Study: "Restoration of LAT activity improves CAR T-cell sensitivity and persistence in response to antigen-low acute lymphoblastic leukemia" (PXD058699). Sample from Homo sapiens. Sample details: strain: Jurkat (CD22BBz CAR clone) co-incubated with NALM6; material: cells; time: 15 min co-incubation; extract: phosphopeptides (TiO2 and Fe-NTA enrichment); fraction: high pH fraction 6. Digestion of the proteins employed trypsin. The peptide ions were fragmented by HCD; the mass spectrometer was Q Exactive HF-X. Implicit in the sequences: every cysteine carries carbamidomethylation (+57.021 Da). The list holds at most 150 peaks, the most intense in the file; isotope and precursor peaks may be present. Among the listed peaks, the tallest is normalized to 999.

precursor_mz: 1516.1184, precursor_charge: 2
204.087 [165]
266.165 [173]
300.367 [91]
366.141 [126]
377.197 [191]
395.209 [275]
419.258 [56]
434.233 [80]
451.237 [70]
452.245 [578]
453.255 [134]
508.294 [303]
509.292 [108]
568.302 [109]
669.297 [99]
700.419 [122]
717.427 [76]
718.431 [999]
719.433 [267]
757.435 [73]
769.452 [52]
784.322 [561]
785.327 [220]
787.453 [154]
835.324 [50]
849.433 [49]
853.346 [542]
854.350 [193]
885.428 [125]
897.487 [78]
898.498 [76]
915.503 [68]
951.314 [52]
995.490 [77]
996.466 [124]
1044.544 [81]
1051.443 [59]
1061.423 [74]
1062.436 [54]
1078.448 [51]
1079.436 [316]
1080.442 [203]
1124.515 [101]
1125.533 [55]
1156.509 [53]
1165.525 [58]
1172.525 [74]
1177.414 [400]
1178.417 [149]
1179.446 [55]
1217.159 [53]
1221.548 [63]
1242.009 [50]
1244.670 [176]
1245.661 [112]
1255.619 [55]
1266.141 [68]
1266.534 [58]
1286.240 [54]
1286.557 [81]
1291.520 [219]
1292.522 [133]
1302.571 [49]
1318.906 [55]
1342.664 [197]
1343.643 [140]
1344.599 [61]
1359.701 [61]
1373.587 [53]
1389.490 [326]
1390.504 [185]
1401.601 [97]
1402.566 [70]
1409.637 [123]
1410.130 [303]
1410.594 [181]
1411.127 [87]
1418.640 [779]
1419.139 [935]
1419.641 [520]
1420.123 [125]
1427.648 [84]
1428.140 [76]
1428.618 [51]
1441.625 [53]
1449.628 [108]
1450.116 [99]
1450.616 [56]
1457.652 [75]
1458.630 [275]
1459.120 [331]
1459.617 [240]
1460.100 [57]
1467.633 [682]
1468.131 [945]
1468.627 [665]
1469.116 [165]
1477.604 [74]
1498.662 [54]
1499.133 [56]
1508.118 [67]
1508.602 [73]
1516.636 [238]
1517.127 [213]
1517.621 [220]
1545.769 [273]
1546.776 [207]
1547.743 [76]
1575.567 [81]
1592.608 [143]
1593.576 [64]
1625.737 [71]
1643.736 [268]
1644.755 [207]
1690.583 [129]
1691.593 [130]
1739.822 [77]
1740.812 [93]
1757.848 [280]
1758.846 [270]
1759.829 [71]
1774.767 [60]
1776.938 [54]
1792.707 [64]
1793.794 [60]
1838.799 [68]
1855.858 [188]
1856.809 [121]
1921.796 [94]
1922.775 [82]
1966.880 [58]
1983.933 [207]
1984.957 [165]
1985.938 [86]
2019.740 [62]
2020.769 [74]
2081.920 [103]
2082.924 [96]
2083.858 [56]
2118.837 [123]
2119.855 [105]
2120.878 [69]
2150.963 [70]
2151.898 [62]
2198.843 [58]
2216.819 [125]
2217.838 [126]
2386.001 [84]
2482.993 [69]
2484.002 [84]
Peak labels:
- 266.165: y2
- 377.197: y3-H2O
- 395.209: y3
- 434.233: b4-NH3
- 508.294: y4
- 568.302: internal PLLED
- 700.419: y6-H2O
- 718.431: y6
- 719.433: y6 13C
- 787.453: y7-H3PO4
- 885.428: y7
- 915.503: y8-H3PO4
- 995.490: y8-H2O
- 996.466: y8-NH3
- 1044.544: y9-H3PO4
- 1078.448: b10-H3PO4
- 1124.515: y9-H2O
- 1242.009: y22-H3PO4^2
- 1244.670: y11-H3PO4
- 1255.619: y10
- 1342.664: y11
- 1359.701: y12-H3PO4
- 1545.769: y14-H3PO4
- 1546.776: y14-H3PO4 13C
- 1625.737: y14-H2O
- 1643.736: y14
- 1757.848: y16-H3PO4
- 1758.846: y16-H3PO4 13C
- 1838.799: y16-NH3
- 1966.880: y17-H2O
- 1983.933: y18-H3PO4
- 2081.920: y18
- 2082.924: y18 13C
- 2150.963: y19-H3PO4
- 2482.993: y22-H3PO4
- 2484.002: y22-H3PO4 13C
Sequence: K[Label:2H(4)]GFNGCDS[Phospho]PEPDGEDSLEQS[Phospho]PLLEDK[Label:2H(4)] 0.90
Chemical formula: C119H177[2H]8N31O55P2S
Theoretical neutral mass: 3030.2330 Da
Cleavages seen: 9 of 25
Protein: Myocyte-specific enhancer factor 2D (MEF2D, Q14814)
Protein positions: 91-116
Observed mass: 3030.222 Da